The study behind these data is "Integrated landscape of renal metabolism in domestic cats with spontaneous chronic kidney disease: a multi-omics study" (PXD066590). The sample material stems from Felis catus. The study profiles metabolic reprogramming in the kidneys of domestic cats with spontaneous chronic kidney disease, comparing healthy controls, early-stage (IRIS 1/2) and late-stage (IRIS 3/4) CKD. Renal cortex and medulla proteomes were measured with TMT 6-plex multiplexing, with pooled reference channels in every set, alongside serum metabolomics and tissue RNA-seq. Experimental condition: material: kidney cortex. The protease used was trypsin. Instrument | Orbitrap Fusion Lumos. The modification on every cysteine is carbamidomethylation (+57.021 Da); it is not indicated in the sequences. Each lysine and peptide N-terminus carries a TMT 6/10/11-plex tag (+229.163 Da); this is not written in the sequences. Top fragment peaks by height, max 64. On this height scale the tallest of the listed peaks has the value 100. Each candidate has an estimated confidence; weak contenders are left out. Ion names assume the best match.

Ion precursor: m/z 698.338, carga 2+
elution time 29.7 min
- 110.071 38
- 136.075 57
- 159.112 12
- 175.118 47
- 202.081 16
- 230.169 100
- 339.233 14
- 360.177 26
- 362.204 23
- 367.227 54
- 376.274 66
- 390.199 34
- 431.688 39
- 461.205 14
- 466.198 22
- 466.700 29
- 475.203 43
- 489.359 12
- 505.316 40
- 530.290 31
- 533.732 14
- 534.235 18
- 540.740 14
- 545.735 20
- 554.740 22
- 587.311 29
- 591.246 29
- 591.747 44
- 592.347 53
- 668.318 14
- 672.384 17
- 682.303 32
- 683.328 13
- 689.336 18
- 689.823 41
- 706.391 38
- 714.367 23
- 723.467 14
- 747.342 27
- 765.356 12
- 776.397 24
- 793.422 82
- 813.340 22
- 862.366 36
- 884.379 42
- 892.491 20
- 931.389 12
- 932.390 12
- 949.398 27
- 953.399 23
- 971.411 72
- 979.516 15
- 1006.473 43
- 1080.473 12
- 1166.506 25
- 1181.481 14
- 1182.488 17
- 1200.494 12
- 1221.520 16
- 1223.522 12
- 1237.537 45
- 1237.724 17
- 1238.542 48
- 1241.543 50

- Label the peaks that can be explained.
  110.071 = immonium H, 136.075 = immonium Y, 175.118 = y1+, 230.169 = tag ion, 362.204 = a1+, 390.199 = b1+, 545.735 = b7-H2O++, 554.740 = b7++, 682.303 = b3+, 689.336 = precursor-H2O++, 689.823 = precursor-NH3++, 714.367 = y6+, 813.340 = b4+, 884.379 = b5+, 953.399 = b6-H2O+, 971.411 = b6+, 1006.473 = y8+

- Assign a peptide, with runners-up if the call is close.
  CYEMASHLR (firm, 99%)

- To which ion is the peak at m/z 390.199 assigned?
  m/z 390.199 is due to b1+, that is, the first residue (C), charge 1+.